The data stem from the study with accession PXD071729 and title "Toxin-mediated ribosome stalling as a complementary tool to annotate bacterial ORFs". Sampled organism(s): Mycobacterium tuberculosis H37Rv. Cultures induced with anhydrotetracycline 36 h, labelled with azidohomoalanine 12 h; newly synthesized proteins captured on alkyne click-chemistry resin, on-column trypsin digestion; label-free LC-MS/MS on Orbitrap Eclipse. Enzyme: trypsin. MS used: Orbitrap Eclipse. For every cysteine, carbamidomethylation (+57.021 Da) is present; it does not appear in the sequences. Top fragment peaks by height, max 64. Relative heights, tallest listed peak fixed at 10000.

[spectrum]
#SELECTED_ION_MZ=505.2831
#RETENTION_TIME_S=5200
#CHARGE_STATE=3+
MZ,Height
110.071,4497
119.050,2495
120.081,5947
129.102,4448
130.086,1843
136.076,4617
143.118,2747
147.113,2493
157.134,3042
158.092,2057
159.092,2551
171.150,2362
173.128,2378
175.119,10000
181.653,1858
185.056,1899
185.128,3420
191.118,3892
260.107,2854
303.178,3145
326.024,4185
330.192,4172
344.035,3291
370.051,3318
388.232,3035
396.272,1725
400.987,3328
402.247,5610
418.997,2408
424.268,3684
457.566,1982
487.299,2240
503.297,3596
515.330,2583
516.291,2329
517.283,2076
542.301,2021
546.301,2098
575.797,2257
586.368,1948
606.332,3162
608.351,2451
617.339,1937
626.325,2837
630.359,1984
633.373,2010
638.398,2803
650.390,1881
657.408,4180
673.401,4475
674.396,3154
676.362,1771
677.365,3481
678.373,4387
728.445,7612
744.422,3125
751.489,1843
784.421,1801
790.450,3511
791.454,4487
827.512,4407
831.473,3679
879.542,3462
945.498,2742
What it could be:
  VVDAQGLSAGLNLTR, highly likely
PTMs: none | Chemical formula: C64H112N20O22 | Calculated mass: 1512.8260 Da | Precursor mass error: +1.0 ppm | Explained intensity: 13% | Backbone bonds with an ion: 4 of 14 | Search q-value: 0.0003
Fragment matches:
158.092  y1-NH3
171.150  a2
175.119  y1
503.297  y4
673.401  y6
831.473  y8
Likely co-fragmented peptide: DNMAHSLDDLVQR (3+, m/z 505.24): y2 303.178, y3 402.247, y4 515.330, y5 630.359, y8 945.498